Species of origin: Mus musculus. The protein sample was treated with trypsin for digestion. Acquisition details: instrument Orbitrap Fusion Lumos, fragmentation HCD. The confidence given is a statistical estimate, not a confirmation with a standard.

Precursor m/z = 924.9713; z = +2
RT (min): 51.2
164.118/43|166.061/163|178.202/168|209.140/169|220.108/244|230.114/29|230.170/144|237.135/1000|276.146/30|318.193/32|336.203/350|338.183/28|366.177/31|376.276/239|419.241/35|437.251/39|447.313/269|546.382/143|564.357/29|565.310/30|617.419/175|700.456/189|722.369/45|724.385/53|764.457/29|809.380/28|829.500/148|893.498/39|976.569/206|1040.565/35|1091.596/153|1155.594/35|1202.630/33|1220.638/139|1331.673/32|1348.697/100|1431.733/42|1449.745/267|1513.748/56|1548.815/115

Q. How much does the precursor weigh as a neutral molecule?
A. M = (m/z − 1.00728) × 2 = 1847.928 Da.

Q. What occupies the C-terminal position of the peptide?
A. K, lysine.

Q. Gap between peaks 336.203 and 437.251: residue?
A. For a gap of 101.048, the match is threonine (T), with residue mass 101.048.

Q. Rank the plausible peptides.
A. VHVTQEDFEM(ox)AVAK(tmt) 99%

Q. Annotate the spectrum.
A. 209.140 a2+ | 230.114 internal TQ | 230.170 tag ion | 237.135 b2+ | 318.193 b3-H2O+ | 336.203 b3+ | 338.183 internal HVT | 376.276 y1+ | 419.241 b4-H2O+ | 437.251 b4+ | 447.313 y2+ | 546.382 y3+ | 565.310 b5+ | 617.419 y4+ | 700.456 y5-CH4SO+ | 764.457 y5+ | 809.380 b7+ | 829.500 y6-CH4SO+ | 893.498 y6+ | 976.569 y7-CH4SO+ | 1040.565 y7+ | 1091.596 y8-CH4SO+ | 1155.594 y8+ | 1220.638 y9-CH4SO+ | 1348.697 y10-CH4SO+ | 1449.745 y11-CH4SO+ | 1513.748 y11+ | 1548.815 y12-CH4SO+